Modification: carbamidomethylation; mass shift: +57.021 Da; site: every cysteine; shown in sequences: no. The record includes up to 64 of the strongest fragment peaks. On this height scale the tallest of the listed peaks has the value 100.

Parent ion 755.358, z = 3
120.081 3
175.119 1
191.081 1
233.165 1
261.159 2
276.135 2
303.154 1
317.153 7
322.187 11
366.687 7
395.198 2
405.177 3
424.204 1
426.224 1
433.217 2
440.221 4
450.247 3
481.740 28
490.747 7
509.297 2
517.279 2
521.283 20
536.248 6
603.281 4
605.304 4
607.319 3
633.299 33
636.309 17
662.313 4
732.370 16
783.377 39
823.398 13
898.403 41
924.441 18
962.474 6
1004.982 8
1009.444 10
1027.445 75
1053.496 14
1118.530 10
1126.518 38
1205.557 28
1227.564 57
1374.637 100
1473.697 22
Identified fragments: y1 +R at 175.119, y3 +FQ at 450.247, y4 +A at 521.283, y5 +D at 636.309, y6 +F at 783.377, y7 +D at 898.403, y8 +E at 1027.445, y9 +V at 1126.518, y10 +T at 1227.564, y11 +F at 1374.637, y12 +V at 1473.697, y17^2 at 1004.982, y18^2 +P at 1053.496, y3-NH3 at 433.217, y8-H2O at 1009.444, internal-FQ at 276.135, internal-PAETH at 536.248, internal-PPAETH at 633.299, imm. F at 120.081
Candidates, best first:
1. ASPPAETHVFTVEDFDAFQR | high
Monoisotopic mass: 2263.0546 Da
Backbone bonds with an ion: 13 of 19
Taxon: Homo sapiens
Precursor neutral mass: 2263.052 Da
Order not fixed by the main ion series: A1-S2, P4-H8, F18-Q19

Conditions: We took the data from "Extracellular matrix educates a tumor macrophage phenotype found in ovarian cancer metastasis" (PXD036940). organism=Homo sapiens. The sample: clinical group: ovarian cancer metastasis; extract: ECM enrichment, urea solubilization, trypsin digest. enzyme=trypsin. Note that the instrument was Q Exactive.